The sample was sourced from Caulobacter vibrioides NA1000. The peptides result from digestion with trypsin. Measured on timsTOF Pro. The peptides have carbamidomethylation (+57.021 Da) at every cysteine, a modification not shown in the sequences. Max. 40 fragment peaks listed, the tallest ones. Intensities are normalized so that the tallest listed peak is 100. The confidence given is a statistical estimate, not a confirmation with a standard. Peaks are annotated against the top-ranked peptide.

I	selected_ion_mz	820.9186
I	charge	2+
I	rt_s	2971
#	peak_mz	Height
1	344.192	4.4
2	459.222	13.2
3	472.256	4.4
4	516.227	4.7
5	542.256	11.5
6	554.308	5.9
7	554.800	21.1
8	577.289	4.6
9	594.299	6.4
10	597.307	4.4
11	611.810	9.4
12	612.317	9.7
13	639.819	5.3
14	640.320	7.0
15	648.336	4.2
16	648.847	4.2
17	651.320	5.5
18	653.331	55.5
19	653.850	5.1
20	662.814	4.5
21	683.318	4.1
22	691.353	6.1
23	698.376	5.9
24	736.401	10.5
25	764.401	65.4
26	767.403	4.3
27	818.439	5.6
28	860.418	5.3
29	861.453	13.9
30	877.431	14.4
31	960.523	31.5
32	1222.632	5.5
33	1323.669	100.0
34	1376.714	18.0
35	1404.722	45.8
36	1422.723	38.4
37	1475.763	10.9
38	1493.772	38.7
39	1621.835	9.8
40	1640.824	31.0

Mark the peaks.
y(8) at 877.43 | b(6) at 594.30 | b(7) at 651.32 | b(8) at 764.40 | b(9) at 861.45 | b(10) at 960.52 | b(11)^2+ at 554.31 | b(12) at 1222.63 | b(12)^2+ at 611.81 | b(13) at 1323.67 | b(14) at 1422.72 | b(15) at 1493.77 | y(5)-18 at 516.23 | b(10)-17^2+ at 472.26 | b(13)-18^2+ at 653.33 | b(14)-18 at 1404.72 | b(15)-18 at 1475.76 | prec at 1640.82 | internal PVFD at 459.22 | b(12)^2+ M+1 at 612.32

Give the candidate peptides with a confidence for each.
1. GGQTHIGLPVFDTVAE, 99%

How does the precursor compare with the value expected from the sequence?
The deviation from the calculated m/z of 820.9176 is +1.3 ppm.

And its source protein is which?
Succinate--CoA ligase [ADP-forming] subunit alpha (sucD, A0A0H3C3C4), residues 44 to 59.

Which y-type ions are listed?
y8.